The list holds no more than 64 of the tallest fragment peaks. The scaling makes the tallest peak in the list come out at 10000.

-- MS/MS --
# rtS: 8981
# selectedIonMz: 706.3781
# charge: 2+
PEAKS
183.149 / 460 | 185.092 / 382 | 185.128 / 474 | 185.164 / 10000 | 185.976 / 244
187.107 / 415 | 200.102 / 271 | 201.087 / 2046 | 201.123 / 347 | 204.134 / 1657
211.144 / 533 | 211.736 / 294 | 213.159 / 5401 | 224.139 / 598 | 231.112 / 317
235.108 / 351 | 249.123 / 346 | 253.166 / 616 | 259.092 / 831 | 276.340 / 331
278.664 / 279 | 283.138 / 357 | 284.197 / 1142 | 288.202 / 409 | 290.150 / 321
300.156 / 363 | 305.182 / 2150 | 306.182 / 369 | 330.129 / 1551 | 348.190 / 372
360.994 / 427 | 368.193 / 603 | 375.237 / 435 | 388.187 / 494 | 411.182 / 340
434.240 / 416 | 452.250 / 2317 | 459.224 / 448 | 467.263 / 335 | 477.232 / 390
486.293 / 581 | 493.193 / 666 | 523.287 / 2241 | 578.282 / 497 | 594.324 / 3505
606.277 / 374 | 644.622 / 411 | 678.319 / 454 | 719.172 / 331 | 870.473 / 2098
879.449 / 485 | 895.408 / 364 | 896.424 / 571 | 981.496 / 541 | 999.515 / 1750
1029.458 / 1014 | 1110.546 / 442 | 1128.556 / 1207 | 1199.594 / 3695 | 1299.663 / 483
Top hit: LVAEEYLAAFTGK - 99%
PTMs: none | Precursor error: +1.5 ppm | Matched intensity: 76% | Bonds covered: 9 of 12 | Species: Chlorobaculum tepidum | Residues the ladder does not order: L1-V2, Y6-L7, G12-K13
Fragment ions: 204.13 is y2 +GK | 305.18 is y3 +T | 452.25 is y4 +F | 523.29 is y5 +A | 594.32 is y6 +A | 870.47 is y8 +YL | 999.52 is y9 +E | 1128.56 is y10 +E | 1199.59 is y11 +A | 213.16 is b2 +LV | 284.20 is b3 +A | 187.11 is y2-17 | 434.24 is y4-18 | 981.50 is y9-18 | 1110.55 is y10-18 | 185.16 is a2 | 185.13 is internal-LA | 201.09 is internal-AE | 231.11 is internal-FT-18 | 249.12 is internal-FT | 259.09 is internal-EE | 290.15 is internal-AAF | 300.16 is internal-VAE | 330.13 is internal-AEE | 348.19 is internal-YLA | 477.23 is internal-EYLA | 493.19 is internal-AEEY

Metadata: Sample organism: Chlorobaculum tepidum TLS. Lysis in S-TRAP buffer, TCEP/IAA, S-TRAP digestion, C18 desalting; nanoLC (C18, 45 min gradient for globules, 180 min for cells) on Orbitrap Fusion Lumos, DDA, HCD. Sample details: material: whole cell lysate; time: 40 hours post incubation. The sample was digested using trypsin. Frag. method: HCD.